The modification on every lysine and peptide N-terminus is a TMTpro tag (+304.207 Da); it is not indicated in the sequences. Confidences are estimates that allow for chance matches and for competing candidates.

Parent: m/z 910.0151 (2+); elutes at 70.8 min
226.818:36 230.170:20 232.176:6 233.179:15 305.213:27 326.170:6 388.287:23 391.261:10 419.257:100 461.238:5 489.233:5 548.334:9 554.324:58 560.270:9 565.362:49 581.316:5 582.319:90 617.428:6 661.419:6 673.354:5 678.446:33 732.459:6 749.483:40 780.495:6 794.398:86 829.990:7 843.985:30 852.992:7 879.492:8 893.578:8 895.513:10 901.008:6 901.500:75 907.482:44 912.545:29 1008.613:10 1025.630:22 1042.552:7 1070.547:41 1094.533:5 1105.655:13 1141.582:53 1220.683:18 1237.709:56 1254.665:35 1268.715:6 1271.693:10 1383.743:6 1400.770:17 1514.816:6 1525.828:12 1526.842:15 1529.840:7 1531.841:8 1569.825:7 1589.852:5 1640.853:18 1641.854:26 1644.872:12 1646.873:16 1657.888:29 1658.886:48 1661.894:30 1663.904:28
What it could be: {"NYPDIYALKN": "very high, 99%"}
Elemental formula: C72[13C]14H133N15[15N]4O23
Calculated mass: 1818.0173 Da
Precursor mass error: -0.9 ppm
Bond coverage: 8 of 9
Protein: Hypoxanthine phosphoribosyltransferase (hprT, Q6MRG3)
Protein's organism: Bdellovibrio bacteriovorus
Fragment annotation: intact tag 305.21, internal-PDI 326.17, a1 391.26, b1 419.26, internal-YPDI 489.23, y2-NH3 548.33, a2 554.32, internal-PDIYA 560.27, y2 565.36, b2 582.32, internal-ALK 617.43, y3-NH3 661.42, internal-PDIYAL 673.35, y3 678.45, y4-NH3 732.46, y4 749.48, internal-YALK 780.50, b4 794.40, b9(2+) 843.99, a5 879.49, y5-NH3 895.51, prec-H2O(2+) 901.01, prec-NH3(2+) 901.50, b5 907.48, y5 912.55, y6 1025.63, a6 1042.55, b6 1070.55, b7 1141.58, y8-NH3 1220.68, y8 1237.71, b8 1254.67, y9-NH3 1383.74, y9 1400.77

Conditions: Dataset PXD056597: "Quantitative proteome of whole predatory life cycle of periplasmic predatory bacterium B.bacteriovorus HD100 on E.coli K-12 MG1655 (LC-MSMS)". Taxon: Bdellovibrio bacteriovorus HD100. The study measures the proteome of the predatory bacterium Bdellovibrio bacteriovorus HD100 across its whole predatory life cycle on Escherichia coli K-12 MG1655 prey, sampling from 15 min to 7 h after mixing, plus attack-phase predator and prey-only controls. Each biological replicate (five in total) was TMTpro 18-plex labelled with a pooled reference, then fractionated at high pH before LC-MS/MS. Sample details: strain: HD100 and K-12 MG1655; material: cell pellet; genotype: wild type; medium: Ca/HEPES buffer. Peptides were produced with trypsin as the protease. Data were collected on Orbitrap Fusion Lumos.